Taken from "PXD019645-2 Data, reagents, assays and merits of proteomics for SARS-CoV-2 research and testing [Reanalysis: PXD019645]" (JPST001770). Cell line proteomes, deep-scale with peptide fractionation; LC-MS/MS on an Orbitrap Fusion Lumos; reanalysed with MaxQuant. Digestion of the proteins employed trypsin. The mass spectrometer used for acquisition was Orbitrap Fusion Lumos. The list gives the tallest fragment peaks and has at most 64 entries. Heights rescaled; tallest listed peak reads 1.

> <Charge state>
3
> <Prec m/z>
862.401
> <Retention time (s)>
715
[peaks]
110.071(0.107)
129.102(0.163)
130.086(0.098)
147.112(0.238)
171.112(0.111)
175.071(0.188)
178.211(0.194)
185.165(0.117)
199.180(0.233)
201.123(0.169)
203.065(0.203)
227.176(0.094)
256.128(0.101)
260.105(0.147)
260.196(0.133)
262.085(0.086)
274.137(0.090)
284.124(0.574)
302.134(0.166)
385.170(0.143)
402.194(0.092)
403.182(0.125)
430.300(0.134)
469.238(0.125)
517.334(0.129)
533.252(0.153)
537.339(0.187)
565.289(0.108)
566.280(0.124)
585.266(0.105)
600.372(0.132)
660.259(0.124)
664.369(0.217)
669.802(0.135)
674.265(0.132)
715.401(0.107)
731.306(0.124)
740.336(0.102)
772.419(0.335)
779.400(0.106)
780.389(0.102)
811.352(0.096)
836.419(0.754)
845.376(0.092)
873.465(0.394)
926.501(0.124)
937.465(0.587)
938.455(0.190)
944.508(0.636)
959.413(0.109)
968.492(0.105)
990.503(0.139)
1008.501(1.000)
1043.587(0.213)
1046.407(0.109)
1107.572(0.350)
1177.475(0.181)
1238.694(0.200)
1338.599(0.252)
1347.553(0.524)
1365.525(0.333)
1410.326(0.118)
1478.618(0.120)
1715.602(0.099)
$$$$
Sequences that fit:
1. DSVTC(+57.02)AGFSHDSTLVATGDM(+15.99)SGLLK [99%]
Modifications: carbamidomethylation on C5 and oxidation on M20 | Chemical formula: C107H173N29O41S2 | Calculated mass: 2584.1785 Da | Matched intensity: 67% | Backbone bonds with an ion: 14 of 24 | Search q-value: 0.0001 | Neutral mass: 2584.181 Da | Order taken from the database: D1-S2, C5-T13, G22-L23
Annotation:
  1008.501 y10
  836.419 y8
  944.508 y10-64
  937.465 y9
  284.124 b3-18
  873.465 y9-64
  1107.572 y11
  772.419 y8-64
  1365.525 b13
  147.112 y1
  199.180 internal LL-28
  664.369 y6
  203.065 b2
  175.071 a2
  201.123 internal VT
  302.134 b3
  129.102 y1-18
  385.170 b4-18
  990.503 y10-18
  430.300 y4
  260.196 y2
  600.372 y6-64
  674.265 b13-18^2
  517.334 y5
  403.182 b4
  469.238 y9^2
  1478.618 b14
  171.112 internal VA
  715.401 y7-64
  110.071 H immonium
  779.400 y7
  130.086 y1-17
  227.176 internal LL
  274.137 a3
  262.085 internal TC(+57.02)